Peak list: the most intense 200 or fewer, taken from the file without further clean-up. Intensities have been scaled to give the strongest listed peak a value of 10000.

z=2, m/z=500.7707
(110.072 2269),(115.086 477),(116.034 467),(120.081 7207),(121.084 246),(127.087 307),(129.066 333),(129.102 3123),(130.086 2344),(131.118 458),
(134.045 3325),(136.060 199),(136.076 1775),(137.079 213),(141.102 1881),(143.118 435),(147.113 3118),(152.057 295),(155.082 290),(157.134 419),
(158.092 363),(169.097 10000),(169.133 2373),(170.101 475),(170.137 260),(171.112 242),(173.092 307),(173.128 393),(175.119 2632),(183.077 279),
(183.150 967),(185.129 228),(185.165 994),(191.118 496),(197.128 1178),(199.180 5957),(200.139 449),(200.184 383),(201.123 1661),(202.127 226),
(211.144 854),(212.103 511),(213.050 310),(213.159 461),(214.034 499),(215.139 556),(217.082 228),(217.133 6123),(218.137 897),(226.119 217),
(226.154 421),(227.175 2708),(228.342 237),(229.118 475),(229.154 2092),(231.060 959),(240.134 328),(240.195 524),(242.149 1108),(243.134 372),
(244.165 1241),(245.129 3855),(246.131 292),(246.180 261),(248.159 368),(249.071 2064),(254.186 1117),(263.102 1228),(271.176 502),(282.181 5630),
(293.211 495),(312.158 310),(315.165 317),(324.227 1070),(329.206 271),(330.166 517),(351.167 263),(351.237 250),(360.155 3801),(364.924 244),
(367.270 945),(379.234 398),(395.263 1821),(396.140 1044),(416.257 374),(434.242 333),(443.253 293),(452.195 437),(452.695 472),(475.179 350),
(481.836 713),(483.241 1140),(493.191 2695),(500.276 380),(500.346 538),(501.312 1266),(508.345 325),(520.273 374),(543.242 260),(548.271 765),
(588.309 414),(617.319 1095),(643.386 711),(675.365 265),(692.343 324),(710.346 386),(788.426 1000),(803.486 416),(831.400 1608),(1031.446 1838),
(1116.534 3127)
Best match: LLPAIPFDD, 99%
Modified residues: none | Molecular formula: C48H73N9O14 | Monoisotopic mass: 999.5277 Da | Mass error: -0.8 ppm | Intensity explained: 32% | Bond coverage: 7 of 8 | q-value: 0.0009 | Order not shown by the fragments: none
Identified fragments: y1-H2O (116.034), imm(F) (120.081), imm(F) M+1 (121.084), y1 (134.045), a2 (199.180), a2 M+1 (200.184), b2 (227.175), y2-H2O (231.060), y2 (249.071), int(LPA) (282.181), b3 (324.227), int(PFD) (360.155), a4 (367.270), int(PAIP) (379.234), b4 (395.263), y3 (396.140), y4-H2O (475.179), y4 (493.191), b5 (508.345)

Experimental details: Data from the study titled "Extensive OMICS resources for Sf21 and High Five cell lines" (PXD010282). Organisms in this study: Spodoptera frugiperda and Trichoplusia ni. Sample details: strain: Sf21; material: cells; extract: tryptic peptides, high pH reversed-phase prefractionated; method: MaxQuant Andromeda peak list, HCD FTMS. Digestion enzyme: trypsin. Where isotope peaks gave a fragment's charge, it was converted to its singly charged m/z.